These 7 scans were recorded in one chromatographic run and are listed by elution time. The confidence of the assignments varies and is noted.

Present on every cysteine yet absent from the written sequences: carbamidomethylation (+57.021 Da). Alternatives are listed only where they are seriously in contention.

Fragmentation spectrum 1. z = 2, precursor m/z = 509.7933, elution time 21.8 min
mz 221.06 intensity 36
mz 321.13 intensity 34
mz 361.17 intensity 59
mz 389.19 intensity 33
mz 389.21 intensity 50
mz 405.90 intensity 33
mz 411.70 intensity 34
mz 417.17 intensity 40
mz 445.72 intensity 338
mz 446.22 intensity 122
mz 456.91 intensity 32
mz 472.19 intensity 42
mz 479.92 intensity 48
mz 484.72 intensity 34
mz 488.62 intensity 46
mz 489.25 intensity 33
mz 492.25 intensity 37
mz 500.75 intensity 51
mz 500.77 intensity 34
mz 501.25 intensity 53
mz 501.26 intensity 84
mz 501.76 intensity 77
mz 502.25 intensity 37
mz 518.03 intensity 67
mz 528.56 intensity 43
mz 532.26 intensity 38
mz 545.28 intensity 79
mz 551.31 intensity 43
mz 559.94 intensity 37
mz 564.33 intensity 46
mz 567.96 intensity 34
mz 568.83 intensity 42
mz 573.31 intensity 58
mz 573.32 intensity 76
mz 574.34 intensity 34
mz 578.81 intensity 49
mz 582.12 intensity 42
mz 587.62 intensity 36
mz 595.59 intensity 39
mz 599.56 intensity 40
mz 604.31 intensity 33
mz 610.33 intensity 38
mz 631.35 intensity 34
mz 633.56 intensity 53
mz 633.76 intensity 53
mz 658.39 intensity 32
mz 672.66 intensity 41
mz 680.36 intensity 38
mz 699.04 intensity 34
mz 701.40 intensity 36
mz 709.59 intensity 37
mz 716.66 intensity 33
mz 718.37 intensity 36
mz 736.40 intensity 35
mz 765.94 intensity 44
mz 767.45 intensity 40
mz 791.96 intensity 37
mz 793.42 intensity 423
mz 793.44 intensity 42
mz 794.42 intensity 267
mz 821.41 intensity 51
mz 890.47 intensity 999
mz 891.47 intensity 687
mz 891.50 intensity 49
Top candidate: KPGYVIWR [90%]
Peak labels: [(361.17, "y2"), (445.72, "y7^2"), (446.22, "b4"), (545.28, "b5"), (573.32, "y4"), (574.34, "y4 13C"), (658.39, "b6"), (736.40, "y5"), (793.42, "y6"), (890.47, "y7"), (891.47, "y7 13C")]

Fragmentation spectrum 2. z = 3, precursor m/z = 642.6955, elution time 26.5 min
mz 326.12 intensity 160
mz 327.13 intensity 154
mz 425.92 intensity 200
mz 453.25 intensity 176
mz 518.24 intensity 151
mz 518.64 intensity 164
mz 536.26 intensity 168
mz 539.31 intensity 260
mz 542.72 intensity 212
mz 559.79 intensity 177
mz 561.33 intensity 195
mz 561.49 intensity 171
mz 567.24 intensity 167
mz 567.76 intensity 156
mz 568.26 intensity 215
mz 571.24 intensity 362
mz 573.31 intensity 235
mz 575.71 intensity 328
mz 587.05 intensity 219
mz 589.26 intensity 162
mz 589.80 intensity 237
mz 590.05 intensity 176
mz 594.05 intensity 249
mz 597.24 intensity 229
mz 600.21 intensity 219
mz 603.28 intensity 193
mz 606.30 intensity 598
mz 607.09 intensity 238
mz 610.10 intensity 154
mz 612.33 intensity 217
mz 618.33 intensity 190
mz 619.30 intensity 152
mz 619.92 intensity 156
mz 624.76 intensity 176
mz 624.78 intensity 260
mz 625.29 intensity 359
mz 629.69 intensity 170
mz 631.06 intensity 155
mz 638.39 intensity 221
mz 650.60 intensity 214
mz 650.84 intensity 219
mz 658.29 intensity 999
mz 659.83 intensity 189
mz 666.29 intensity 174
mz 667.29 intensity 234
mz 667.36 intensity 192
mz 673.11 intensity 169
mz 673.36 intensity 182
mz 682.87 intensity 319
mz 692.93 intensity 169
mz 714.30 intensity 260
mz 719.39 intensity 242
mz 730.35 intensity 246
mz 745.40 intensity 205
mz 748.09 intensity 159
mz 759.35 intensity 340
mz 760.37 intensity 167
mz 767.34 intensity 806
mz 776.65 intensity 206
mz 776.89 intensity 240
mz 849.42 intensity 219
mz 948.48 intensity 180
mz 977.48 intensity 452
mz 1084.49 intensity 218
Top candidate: no confident match

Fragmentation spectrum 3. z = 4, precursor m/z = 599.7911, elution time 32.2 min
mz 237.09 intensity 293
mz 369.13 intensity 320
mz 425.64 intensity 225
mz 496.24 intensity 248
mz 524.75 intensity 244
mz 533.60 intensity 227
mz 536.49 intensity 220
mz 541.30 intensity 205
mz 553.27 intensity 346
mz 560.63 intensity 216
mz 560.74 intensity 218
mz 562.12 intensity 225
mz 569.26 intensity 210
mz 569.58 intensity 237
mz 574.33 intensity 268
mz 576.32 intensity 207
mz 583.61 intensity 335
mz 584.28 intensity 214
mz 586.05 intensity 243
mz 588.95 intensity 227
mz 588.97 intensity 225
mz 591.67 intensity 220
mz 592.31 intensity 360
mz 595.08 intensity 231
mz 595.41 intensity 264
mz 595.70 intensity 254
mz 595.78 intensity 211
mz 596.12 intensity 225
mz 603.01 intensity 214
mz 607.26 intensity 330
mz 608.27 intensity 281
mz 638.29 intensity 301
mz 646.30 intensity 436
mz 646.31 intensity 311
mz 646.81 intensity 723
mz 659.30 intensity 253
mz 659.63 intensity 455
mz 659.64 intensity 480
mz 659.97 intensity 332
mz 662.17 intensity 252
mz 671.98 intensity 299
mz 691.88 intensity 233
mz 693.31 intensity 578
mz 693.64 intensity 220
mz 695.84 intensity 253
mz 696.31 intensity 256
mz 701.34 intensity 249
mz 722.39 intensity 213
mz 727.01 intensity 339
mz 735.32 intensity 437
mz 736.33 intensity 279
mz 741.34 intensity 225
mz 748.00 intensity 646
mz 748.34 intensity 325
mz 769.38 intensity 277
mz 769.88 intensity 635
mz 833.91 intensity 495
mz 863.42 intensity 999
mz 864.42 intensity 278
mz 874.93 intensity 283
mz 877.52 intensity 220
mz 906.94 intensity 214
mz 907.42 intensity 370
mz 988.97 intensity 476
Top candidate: GVYTYM(ox)QFVWNKKQSDVMR [99%]
Peak labels: [(553.27, "y9^2 or b9^2"), (584.28, "b5"), (595.41, "prec-18^4"), (607.26, "y5"), (646.30, "y10^2 or b10^2"), (659.64, "y15^3"), (693.31, "y16^3"), (696.31, "y11^2"), (735.32, "y6"), (769.88, "y12^2"), (833.91, "y13^2"), (863.42, "y7"), (864.42, "y7 13C"), (907.42, "y14^2"), (988.97, "y15^2")]

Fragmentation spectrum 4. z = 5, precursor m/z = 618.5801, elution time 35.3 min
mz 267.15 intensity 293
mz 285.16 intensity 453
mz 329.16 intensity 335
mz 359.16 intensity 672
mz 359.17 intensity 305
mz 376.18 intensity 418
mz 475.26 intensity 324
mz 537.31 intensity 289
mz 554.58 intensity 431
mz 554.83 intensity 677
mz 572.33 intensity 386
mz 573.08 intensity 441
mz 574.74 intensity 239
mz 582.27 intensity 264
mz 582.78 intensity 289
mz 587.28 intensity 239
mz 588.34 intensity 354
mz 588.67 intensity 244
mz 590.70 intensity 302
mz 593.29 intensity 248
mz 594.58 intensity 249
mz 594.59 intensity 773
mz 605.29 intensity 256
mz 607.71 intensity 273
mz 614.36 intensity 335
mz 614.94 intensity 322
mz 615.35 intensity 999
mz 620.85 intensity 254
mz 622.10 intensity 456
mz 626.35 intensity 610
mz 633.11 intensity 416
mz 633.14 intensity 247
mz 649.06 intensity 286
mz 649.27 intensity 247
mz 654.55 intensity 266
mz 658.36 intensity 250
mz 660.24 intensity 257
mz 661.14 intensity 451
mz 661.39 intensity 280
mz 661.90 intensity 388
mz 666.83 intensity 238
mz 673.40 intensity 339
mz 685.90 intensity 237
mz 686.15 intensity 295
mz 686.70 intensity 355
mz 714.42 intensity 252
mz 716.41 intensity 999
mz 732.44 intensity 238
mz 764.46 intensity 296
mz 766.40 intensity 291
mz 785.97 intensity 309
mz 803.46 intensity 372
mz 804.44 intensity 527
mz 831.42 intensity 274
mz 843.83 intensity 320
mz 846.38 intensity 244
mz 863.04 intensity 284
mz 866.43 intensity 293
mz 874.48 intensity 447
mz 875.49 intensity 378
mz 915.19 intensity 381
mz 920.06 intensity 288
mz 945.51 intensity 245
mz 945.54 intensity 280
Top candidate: no reliable match

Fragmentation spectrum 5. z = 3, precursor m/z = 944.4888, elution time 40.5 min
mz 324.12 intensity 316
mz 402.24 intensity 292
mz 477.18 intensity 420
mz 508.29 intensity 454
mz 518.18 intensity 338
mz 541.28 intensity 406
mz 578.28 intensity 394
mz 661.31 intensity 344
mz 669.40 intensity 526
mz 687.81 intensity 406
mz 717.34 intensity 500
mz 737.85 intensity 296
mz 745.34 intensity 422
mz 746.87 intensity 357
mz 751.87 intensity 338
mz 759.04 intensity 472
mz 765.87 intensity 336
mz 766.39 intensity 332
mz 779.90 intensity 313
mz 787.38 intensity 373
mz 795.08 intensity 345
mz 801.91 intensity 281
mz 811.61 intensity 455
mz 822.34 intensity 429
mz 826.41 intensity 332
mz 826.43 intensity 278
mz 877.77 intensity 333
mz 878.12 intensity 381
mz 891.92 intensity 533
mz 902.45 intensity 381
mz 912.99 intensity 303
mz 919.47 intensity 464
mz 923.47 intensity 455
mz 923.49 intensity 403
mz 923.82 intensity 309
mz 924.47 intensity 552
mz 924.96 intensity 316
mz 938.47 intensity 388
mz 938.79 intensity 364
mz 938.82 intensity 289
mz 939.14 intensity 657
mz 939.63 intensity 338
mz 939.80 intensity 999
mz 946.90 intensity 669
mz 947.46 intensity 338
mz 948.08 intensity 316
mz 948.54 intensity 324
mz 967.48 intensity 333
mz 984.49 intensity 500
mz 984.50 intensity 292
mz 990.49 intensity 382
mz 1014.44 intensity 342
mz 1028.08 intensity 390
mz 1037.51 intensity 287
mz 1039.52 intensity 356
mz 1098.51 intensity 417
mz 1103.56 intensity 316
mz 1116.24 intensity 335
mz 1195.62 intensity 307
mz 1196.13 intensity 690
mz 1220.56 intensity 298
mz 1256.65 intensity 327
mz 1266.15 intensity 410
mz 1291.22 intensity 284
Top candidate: EAEIKNGRLAM(ox)IGMFGLEVQSHVTGK [85%] / EAEIKNGRLAMIGM(ox)FGLEVQSHVTGK [5%]
The fragments leave the site open.
Peak labels (best match): [(541.28, "y5"), (717.34, "y13^2"), (745.34, "y14^2"), (765.87, "b14^2"), (801.91, "y15^2"), (924.47, "b17^2"), (938.79, "prec-18^3"), (967.48, "y18^2"), (984.49, "y9"), (1195.62, "y22^2")]

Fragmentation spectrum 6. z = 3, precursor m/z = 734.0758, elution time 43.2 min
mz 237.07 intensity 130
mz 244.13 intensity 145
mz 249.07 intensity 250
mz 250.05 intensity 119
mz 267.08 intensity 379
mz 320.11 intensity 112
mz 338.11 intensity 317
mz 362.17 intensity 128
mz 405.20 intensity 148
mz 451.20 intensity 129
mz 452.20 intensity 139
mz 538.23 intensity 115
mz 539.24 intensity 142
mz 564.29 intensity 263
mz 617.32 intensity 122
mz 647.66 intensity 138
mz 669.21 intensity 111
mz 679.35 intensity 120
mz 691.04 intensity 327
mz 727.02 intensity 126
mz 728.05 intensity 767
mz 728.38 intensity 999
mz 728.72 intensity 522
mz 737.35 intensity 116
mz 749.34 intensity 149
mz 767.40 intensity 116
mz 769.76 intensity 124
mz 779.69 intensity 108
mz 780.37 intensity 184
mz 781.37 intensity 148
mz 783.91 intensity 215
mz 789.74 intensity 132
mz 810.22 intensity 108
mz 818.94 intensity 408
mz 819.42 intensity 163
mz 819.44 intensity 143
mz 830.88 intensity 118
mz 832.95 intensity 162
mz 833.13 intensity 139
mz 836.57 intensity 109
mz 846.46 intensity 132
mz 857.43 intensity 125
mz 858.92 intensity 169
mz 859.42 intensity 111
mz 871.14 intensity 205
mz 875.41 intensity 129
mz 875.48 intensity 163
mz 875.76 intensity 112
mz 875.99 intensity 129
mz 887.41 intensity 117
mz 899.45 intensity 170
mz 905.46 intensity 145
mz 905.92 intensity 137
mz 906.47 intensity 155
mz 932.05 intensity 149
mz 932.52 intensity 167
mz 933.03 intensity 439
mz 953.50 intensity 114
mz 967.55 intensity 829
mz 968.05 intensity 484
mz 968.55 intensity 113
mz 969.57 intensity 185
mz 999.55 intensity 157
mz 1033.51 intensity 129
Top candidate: EHALLAYTLGVKQMIVATNK [90%]
Peak labels: [(244.13, "y2-17"), (249.07, "b2-18"), (267.08, "b2"), (320.11, "b3-18"), (338.11, "b3"), (362.17, "y3"), (451.20, "b4"), (564.29, "b5"), (617.32, "b6-18"), (691.04, "y19^3"), (728.38, "prec-18^3"), (780.37, "b7-18"), (818.94, "y15^2"), (875.41, "y16^2 or b16-18^2"), (887.41, "y8-17"), (899.45, "b8"), (932.05, "y17^2"), (967.55, "y18^2")]

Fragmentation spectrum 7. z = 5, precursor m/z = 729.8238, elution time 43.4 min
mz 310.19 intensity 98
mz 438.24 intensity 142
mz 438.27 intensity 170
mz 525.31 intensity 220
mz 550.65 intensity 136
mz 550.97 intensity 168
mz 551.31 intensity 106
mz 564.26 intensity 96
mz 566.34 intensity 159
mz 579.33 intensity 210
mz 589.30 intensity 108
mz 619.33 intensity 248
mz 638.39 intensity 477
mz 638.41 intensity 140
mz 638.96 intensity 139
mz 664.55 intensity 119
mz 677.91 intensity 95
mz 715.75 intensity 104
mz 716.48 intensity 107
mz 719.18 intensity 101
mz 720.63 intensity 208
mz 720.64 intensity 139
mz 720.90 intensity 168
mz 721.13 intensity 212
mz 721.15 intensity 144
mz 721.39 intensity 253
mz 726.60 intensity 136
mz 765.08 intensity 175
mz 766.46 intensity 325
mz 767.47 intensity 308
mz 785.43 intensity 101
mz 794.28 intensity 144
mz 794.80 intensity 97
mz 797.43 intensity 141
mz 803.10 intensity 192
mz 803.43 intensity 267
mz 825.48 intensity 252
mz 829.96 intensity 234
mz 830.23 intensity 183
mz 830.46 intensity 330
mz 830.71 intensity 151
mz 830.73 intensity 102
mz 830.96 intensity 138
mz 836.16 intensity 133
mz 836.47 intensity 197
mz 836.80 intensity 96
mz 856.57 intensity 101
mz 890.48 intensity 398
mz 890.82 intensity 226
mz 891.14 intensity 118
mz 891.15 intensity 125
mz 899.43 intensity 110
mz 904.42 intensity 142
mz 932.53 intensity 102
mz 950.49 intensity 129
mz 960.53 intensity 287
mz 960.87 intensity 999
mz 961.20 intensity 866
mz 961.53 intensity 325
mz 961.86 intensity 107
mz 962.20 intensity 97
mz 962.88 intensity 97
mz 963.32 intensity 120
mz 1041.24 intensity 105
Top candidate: SLKPVLQPLYVNTAKEVDIGHGKRAVVIFSPLR [90%]
Peak labels: [(525.31, "b5"), (619.33, "y5"), (638.39, "b6"), (766.46, "b7"), (830.46, "b23^3"), (890.48, "y24^3"), (960.87, "y26^3")]

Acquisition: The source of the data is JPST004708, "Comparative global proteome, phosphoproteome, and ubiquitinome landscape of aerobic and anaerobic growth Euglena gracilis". The sample originates from Euglena gracilis. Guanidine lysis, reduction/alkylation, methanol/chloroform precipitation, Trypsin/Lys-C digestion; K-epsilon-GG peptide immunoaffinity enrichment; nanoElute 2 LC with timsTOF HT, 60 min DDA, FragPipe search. Sample details: strain: NIES-48; material: cells; treatment: aerobic; medium: nitrogen-free modified Cramer-Myers medium pH 3.5; extract: K-epsilon-GG ubiquitin remnant peptide enrichment; method: timsTOF HT, 60 min gradient, DDA. The peptides come from proteins digested with trypsin. Fragments were measured at unit resolution, so match them within 0.5 m/z.